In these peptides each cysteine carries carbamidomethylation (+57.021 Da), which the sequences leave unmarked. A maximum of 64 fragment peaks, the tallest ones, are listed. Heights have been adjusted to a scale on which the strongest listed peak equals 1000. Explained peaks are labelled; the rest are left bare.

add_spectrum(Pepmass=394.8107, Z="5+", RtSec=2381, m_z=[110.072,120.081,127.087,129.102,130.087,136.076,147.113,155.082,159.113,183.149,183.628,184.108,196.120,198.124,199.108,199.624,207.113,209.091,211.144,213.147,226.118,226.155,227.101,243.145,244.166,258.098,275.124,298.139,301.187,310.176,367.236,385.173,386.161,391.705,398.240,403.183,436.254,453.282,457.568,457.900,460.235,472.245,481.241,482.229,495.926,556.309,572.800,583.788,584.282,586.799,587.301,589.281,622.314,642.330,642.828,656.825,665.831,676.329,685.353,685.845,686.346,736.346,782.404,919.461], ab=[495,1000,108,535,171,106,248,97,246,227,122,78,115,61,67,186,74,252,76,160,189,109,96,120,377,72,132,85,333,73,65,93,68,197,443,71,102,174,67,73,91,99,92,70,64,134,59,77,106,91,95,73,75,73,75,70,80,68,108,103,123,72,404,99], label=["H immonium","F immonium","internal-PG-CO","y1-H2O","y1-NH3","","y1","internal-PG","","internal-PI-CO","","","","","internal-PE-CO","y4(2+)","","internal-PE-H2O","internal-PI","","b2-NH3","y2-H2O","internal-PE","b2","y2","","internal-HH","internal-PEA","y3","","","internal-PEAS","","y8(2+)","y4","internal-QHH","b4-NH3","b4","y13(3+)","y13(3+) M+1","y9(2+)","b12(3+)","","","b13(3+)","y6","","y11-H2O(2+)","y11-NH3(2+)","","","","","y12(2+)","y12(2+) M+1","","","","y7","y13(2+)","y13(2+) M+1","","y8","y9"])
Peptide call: NKPIFSVQHHPEASPGPK
Estimated confidence: 0.99
Modified residues: none
Monoisotopic mass: 1969.0170 Da
Precursor mass error: +0.1 ppm
Bonds covered: 13 of 17
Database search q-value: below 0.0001
Protein's organism: Helicobacter cinaedi

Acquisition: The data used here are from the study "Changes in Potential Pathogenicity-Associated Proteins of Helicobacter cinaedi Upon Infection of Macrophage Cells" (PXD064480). The origin of the sample is Helicobacter cinaedi CCUG 18818 = ATCC BAA-847. Sample conditions: strain: ATCC BAA-847. Digestion was done with trypsin. Recorded on Q Exactive HF.